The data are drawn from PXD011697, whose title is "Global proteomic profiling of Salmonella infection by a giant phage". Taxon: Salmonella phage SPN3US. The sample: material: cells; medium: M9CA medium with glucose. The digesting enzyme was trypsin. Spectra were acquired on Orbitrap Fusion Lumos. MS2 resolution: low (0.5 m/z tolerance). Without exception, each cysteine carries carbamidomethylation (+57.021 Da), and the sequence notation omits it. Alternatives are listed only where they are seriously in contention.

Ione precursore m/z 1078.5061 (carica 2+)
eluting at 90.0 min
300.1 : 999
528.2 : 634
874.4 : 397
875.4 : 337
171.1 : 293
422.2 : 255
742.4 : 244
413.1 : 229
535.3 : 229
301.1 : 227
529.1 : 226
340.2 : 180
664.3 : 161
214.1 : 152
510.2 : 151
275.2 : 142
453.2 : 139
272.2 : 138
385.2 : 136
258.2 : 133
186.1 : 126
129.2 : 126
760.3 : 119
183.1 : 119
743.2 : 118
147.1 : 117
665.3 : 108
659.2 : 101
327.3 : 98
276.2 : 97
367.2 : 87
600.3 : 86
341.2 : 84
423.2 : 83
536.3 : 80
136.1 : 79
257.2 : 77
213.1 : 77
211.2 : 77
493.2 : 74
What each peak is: y1+ at 147.1 | y2+ at 275.2 | y3+ at 422.2 | y4+ at 535.3 | y5+ at 664.3 | y7+ at 874.4 | b2+ at 171.1 | b3+ at 300.1 | b4+ at 413.1 | b5+ at 528.2 | b6+ at 659.2 | b7+ at 760.3 | y2-H2O+ at 257.2 | y2-NH3+ at 258.2 | b5-H2O+ at 510.2 | b7-H2O+ at 742.4 | a3+ at 272.2 | a4+ at 385.2 | Y immonium at 136.1 | y3+ 13C at 423.2 | b5+ 13C at 529.1 | y4+ 13C at 536.3 | b7-H2O+ 13C at 743.2
Candidates, best first:
1. (+26.02)-SGEIDMTYNNMPIELFQK | good
Modified residues: an acetaldehyde adduct on the N-terminus | Monoisotopic mass: 2154.9966 Da | Precursor mass error: +0.5 ppm | Share of listed intensity explained: 70% | Bond coverage: 12 of 17 | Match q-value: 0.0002 | Measured neutral mass: 2154.998 Da | Stretches of unproven order: S1-G2, Y8-M11, P12-I13